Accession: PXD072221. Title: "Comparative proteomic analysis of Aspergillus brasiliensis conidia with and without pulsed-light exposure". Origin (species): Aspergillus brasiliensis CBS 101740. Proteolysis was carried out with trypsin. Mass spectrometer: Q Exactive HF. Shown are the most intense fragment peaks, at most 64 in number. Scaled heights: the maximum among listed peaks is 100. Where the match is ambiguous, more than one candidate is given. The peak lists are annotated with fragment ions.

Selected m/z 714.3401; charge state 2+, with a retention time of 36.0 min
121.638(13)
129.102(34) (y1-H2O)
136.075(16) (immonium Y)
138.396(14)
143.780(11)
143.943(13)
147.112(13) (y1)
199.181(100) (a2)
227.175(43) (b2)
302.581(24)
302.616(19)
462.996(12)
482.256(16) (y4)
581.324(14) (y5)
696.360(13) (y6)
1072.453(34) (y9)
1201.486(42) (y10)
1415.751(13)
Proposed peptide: LLESC(cam)EDVTYAK
Confidence in the match: firm, 99%
Calculated mass: 1426.6650 Da
Error: +0.5 ppm
Bond coverage: 6 of 11
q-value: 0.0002
Source protein: Catalase (ASPBRDRAFT_130627, A0A1L9UD77)
Position in protein: 105-116
Order not fixed by the main ion series: S4-E6, T9-A11